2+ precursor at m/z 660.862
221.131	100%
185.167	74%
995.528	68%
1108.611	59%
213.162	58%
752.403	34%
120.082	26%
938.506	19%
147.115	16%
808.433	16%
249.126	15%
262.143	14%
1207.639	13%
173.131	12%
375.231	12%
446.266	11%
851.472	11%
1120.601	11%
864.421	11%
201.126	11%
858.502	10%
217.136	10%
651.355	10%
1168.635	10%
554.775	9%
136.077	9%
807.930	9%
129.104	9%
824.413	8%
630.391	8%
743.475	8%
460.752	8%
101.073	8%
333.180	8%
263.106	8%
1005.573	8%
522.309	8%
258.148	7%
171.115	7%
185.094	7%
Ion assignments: 120.082 Imm-F, 129.104 y1-18, 147.115 y1, 173.131 a2, 201.126 b2, 258.148 y2-18, 333.180 y3, 446.266 y4, 630.391 y6, 743.475 y7, 858.502 y8, 1005.573 y9, 1120.601 y10, 1207.639 y11
First choice: LSDFDLAILGEK
Confidence: 99%
Modified residues: none
Chemical formula: C60H97N13O20
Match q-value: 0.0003
Measured neutral mass: 1319.709 Da
Order not fixed by the main ion series: A7-I8, G10-E11
Probably co-isolated: LVIGSVTEFVTR, 2+, precursor 660.89. Ions: 213.162 b2, 522.309 y4, 651.355 y5, 752.403 y6, 851.472 y7, 938.506 y8, 995.528 y9, 1108.611 y10

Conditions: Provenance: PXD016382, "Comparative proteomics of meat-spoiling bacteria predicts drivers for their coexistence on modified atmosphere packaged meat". Recorded for this sample: material: bacterial cells; medium: meat simulation medium; time: exponential growth phase. Digestion enzyme: trypsin. MS2 spectra: HCD, acquired on Q Exactive HF-X.